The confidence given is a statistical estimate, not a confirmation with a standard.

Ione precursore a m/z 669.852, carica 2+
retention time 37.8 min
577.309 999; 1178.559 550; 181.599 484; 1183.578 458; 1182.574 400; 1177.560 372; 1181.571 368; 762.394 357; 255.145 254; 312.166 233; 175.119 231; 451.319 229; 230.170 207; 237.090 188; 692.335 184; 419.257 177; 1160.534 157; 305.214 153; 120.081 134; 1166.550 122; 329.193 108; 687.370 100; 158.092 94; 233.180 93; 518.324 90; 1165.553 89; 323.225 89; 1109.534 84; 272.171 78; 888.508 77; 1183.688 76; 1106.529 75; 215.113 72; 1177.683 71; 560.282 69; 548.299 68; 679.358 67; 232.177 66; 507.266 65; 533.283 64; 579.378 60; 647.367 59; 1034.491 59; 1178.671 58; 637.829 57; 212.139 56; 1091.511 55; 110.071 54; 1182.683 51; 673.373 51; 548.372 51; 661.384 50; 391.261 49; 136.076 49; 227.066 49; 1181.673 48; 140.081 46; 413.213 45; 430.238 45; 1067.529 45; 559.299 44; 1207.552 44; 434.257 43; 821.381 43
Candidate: [+304.2071]-NVEDFTGPR [firm]
Modifications: a TMTpro tag on the N-terminus | Formula: C52[13C]7H92N14[15N]2O19 | Intensity explained: 39% | Order not fixed by the main ion series: none
Matched peaks: 577.309 (y5), 762.394 (b4), 255.145 (y2-NH3), 312.166 (y3-NH3), 175.119 (y1), 692.335 (y6), 419.257 (b1), 305.214 (whole tag), 120.081 (Imm-F), 329.193 (y3), 158.092 (y1-NH3), 518.324 (b2), 272.171 (y2), 560.282 (y5-NH3), 647.367 (b3), 391.261 (a1), 413.213 (y4-NH3), 430.238 (y4), 1067.529 (b7), 559.299 (y5-H2O), 821.381 (y7)

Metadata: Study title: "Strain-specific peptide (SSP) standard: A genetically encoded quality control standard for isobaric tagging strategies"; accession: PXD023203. Species of origin: Mus musculus. The sample: material: liver; mixed channels: liver from 8 mouse strains (129S1/SvImJ, A/J, C57BL/6J, CAST/EiJ, NOD/ShiLtJ, NZO/HlLtJ, PWK/PhJ, WSB/EiJ). Protease used: trypsin. MS/MS on Orbitrap Eclipse, fragmentation by HCD.